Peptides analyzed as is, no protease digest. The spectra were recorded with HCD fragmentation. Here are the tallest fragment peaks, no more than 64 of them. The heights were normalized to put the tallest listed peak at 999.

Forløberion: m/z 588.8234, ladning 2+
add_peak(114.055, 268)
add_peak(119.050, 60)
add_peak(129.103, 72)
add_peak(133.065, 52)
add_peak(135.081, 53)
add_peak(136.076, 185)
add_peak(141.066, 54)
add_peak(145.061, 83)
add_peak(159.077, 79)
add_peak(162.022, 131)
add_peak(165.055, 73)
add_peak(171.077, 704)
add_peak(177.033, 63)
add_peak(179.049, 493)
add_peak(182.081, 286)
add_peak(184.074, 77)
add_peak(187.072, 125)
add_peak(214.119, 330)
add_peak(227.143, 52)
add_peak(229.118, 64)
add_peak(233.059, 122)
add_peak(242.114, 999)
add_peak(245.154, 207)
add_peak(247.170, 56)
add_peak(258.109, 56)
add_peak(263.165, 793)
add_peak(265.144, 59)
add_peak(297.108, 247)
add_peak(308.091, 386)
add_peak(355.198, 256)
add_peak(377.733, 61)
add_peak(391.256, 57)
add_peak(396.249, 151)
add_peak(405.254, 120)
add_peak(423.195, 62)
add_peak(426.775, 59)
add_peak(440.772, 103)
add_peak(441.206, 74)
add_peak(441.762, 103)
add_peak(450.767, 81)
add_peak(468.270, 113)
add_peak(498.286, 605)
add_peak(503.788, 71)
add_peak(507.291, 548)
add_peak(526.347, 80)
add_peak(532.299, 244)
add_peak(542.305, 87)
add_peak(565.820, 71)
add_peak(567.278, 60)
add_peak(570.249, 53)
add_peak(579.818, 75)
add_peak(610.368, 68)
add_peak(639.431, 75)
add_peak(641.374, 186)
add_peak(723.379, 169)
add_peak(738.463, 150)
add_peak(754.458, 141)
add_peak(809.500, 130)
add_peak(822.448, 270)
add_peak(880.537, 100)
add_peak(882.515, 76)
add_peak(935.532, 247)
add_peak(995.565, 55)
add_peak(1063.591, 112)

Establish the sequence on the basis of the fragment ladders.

The precursor, m/z 588.8234 with charge state 2+, has neutral mass 1175.632 Da.

y series, C-terminal end first, starting from the mass of water plus a proton (19.018):
y1 182.081: +163.063 = Y
y2 297.108: +115.027 = D
y ion 567.278: +270.170 = a gap, left open
y ion 723.379: +156.101 = R
y ion 822.448: +99.069 = V
y ion 935.532: +113.084 = L/I
y ion 1063.591: +128.059 = possibly Q, or A + G (order not shown)
Taking the last y ion from MH+ leaves 113.05 = A with the terminal +42.01

In the b series, reading runs from the N-terminus and begins at a proton (1.007):
b1 114.055: +113.048 = A with the terminal +42.01
b2 171.077: +57.022 = G
b3 242.114: +71.037 = A
b4 355.198: +113.084 = L/I
b6 610.368: +255.170 = possibly R + V (order not shown)
b7 738.463: +128.095 = K
b8 809.500: +71.037 = A
b9 880.537: +71.037 = A
b10 995.565: +115.028 = D
Last b ion to whole peptide (MH+, less water): 163.06 = Y

The peptide that matches is (ac)-AGALVRKAADY, with a calculated mass of 1175.630 Da. The steps do not tell L from I, so the letters chosen there are not shown by the ladders.

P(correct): 99%
Labelled peaks:
182.081 → y1 +Y
297.108 → y2 +D
567.278 → y5 +KAA
723.379 → y6 +R
822.448 → y7 +V
935.532 → y8 +L
468.270 → y8^2+
503.788 → y9^2+ +A
1063.591 → y10 +G
532.299 → y10^2+
114.055 → b1 +(ac)-A
171.077 → b2 +G
242.114 → b3 +A
355.198 → b4 +L
610.368 → b6 +VR
738.463 → b7 +K
809.500 → b8 +A
405.254 → b8^2+
880.537 → b9 +A
440.772 → b9^2+
995.565 → b10 +D
498.286 → b10^2+
396.249 → b8-H2O^2+
214.119 → a3
579.818 → precursor-H2O^2+
159.077 → int AD-CO
187.072 → int AD
258.109 → int AAD
136.076 → Imm-Y